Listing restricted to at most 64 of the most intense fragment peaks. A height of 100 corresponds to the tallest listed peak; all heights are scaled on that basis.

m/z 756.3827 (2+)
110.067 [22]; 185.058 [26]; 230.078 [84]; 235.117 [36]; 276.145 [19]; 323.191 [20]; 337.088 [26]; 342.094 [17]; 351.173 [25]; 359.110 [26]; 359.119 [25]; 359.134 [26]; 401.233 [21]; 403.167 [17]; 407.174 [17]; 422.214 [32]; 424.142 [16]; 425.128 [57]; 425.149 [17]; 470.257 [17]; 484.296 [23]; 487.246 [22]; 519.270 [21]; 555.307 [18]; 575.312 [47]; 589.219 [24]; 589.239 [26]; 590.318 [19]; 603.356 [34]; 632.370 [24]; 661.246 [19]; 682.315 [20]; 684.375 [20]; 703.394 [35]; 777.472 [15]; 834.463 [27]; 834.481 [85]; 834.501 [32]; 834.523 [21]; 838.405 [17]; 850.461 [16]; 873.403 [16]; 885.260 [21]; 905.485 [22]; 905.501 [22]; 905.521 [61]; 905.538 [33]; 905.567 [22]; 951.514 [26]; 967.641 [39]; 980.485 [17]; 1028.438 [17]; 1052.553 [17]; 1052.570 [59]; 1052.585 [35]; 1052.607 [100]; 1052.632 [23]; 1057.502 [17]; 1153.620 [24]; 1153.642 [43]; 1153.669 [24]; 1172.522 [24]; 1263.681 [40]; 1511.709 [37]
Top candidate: DNETFAGGVHPAIAL
P(correct): 99%
Mods: none
Theoretical neutral mass: 1510.7416 Da
Precursor error: +6.1 ppm
Share of listed intensity explained: 24%
Protein: RNA-binding protein RO60 (RO60, P10155)
Protein's organism: Homo sapiens
Observed mass: 1510.751 Da
Peak labels: 230.078 b2; 342.094 b3-NH3; 359.119 b3; 589.219 b5-H2O; 661.246 b6-NH3; 682.315 b14-NH3++; 777.472 y8; 834.481 y9; 905.521 y10; 1028.438 b10; 1052.585 y11; 1153.642 y12

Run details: Sample: Homo sapiens. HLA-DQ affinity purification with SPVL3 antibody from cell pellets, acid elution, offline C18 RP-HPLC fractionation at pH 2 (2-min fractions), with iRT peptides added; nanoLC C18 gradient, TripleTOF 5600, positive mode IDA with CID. Sample conditions: run type: fraction series; strain: IHW09043; material: HLA-homozygous B lymphoblastoid cells; medium: RPMI with 15% fetal bovine serum and sodium pyruvate; extract: HLA-DQ-bound peptides (SPVL3 antibody affinity eluate); fraction: RP-HPLC fraction 22. The spectra come from peptides that were not subjected to protease digestion. The measurements were made on TripleTOF 5600.